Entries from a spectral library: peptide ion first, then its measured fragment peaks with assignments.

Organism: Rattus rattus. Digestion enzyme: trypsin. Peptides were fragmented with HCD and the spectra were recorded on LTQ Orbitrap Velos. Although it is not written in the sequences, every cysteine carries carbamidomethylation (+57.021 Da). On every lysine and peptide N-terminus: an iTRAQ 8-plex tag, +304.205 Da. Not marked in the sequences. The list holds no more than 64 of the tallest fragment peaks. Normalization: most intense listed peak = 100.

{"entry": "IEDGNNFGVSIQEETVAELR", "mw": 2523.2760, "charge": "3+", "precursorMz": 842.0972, "data": {"445.120": 100, "947.476": [61, "b6"], "228.134": 41, "418.293": [37, "b1"], "288.203": [28, "y2"], "946.483": [26, "y8"], "1074.545": [25, "y9"], "341.219": 25, "817.441": [24, "y7"], "488.282": [22, "y4"], "429.089": 22, "175.119": [21, "y1"], "412.256": 21, "688.398": [20, "y6"], "157.097": [19, "GV internal"], "129.102": [18, "GV-CO internal"], "833.426": [18, "b5"], "547.336": [17, "b2"], "451.316": 17, "1151.560": [17, "b8"], "548.277": 16, "662.362": [15, "b3"], "173.129": [15, "SI-CO internal"], "483.293": 15, "547.773": 14, "1057.523": [13, "y9-NH3"], "474.238": 12, "201.184": 11, "219.194": 11, "587.350": [11, "y5"], "951.505": 9, "305.208": [9, "tag ion"], "203.183": 9, "1274.660": [8, "y11"], "1094.539": [8, "b7"], "417.248": [8, "y3"], "929.470": [7, "b6-H2O"], "930.445": [7, "b6-NH3"], "1056.523": [7, "y9-H2O"], "258.109": [6, "QE internal"], "201.124": [6, "SI internal"], "241.081": 6, "566.344": 6, "465.726": 6, "528.770": [6, "y9-H2O++"], "719.380": [6, "b4"], "1250.631": [6, "b9"], "145.101": 6, "136.076": 6, "226.119": 5, "256.166": 5, "185.129": 5, "101.071": [5, "imm. Q"], "880.470": 5, "271.177": [5, "y2-NH3"], "141.095": 5, "1188.623": [4, "y10 iso1"], "221.194": 4, "147.109": 4, "157.133": 4, "1187.622": [4, "y10"], "313.223": 4, "567.771": 4, "385.177": 4}}
Probability: 99%